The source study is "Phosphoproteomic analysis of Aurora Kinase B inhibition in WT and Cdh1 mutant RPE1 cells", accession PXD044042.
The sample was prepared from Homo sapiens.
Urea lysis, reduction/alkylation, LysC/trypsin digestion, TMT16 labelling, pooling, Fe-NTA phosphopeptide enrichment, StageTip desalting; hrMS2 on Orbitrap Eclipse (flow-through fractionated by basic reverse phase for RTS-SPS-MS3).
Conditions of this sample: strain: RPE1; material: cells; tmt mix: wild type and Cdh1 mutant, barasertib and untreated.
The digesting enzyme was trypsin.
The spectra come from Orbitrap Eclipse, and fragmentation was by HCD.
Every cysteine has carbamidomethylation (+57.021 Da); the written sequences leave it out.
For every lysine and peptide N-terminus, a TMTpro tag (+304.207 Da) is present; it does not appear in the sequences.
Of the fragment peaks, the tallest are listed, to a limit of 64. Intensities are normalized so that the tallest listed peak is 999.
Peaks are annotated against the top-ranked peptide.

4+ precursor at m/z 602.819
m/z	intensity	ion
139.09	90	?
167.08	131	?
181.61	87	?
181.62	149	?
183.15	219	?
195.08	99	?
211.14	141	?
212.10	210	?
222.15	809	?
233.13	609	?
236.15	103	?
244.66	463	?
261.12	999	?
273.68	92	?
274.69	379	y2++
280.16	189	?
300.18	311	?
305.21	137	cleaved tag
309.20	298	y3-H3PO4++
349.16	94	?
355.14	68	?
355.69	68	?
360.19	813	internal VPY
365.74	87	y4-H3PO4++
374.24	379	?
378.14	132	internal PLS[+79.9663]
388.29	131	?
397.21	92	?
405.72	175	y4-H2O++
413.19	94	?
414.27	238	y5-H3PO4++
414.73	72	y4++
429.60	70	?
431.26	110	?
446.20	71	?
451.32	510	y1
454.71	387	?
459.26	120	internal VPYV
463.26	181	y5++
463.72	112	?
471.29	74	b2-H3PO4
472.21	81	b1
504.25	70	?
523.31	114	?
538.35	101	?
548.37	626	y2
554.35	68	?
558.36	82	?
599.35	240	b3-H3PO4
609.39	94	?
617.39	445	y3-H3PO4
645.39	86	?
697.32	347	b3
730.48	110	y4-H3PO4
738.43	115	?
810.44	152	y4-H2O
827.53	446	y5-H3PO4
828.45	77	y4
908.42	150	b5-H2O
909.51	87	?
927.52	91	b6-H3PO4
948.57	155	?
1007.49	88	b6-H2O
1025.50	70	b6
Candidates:
  S[+79.9663]PQQTVPYVVPLS[+79.9663]PK (0.99)
Molecular formula: C92[13C]14H174N20[15N]4O34P2; Calculated mass: 2407.2451 Da; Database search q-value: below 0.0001; Protein: Sex comb on midleg-like protein 2 (SCML2, Q9UQR0); Protein's organism: Homo sapiens; Residues whose order the peaks leave open: P2-Q3, Q4-V6, P7-V10, L12-S13